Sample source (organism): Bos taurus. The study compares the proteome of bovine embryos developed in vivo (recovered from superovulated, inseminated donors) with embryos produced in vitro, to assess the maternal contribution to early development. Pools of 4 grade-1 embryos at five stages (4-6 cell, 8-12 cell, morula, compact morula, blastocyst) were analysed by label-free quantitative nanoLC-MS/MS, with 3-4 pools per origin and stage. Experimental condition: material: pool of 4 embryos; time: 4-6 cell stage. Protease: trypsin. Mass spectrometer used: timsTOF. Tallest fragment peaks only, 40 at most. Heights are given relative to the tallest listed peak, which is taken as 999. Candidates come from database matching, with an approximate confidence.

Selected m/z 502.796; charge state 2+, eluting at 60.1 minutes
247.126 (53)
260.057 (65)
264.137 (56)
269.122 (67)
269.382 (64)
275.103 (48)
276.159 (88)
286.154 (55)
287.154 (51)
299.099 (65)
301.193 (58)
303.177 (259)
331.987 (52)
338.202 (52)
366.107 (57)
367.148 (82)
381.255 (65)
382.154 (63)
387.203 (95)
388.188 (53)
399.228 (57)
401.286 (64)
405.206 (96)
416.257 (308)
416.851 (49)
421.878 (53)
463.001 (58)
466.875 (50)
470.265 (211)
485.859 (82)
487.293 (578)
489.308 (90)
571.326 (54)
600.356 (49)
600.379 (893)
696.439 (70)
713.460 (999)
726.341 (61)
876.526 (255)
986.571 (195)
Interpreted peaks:
y2	303.18
y3	416.26
y4	487.29
y5	600.38
y6	713.46
y7	876.53
b3	405.21
y2-NH3	286.15
y3-NH3	399.23
y4-NH3	470.27
y6-NH3	696.44
b2-NH3	275.10
b3-H2O	387.20
b3-NH3	388.19
b5-H2O	571.33
a2	264.14
Candidate sequences:
  QYLLAIQR - very strong, 99%
Calculated mass: 1003.5815 Da; Intensity explained: 71%; Bonds covered: 6 of 7; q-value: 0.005; Source protein: Ladinin-1 (A0AAA9RYM6); Residues: 253-260; Species: Bos taurus; Precursor neutral mass: 1003.577 Da